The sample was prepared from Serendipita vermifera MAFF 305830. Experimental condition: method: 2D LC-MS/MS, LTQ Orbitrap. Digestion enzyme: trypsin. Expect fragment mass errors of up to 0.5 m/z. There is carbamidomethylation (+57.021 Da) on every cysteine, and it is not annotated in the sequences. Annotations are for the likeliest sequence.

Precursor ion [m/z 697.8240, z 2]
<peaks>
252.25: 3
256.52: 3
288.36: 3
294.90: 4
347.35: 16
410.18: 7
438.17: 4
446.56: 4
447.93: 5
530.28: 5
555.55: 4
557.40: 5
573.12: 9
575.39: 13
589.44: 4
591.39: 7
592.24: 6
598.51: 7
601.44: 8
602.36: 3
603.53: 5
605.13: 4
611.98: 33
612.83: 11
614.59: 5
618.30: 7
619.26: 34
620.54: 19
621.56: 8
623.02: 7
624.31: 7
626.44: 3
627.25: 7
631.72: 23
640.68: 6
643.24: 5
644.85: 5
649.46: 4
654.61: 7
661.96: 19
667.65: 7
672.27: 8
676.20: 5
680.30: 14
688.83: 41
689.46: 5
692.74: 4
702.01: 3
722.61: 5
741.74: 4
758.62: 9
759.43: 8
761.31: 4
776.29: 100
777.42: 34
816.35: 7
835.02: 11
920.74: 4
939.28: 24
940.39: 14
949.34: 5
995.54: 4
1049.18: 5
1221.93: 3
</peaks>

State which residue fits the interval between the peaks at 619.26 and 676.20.
Gap 56.94: glycine (G), residue mass 57.02.

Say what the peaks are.
ion	m/z
y(3) +ATR	347.35
y(6) +GDV	618.30
y(8) +GT	776.29
y(9) +Y	939.28
y(11)(2+) +PW	611.98
b(5)	619.26
b(6) +G	676.20
b(9) +TGD	949.34
b(3)-H2O	252.25
b(4)-H2O	438.17
b(8)-H2O	816.35
a(5)	591.39
b(5)-H2O or y(6)-NH3	601.44
p-H2O(2+)	688.83
y(9) M+1	940.39

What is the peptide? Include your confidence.
DGPWYGTGDVATR
Confidence in the match: 99%

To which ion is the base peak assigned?
m/z 776.29 is labelled y(8), which refers to the last 8 residues (GTGDVATR), charge 1+.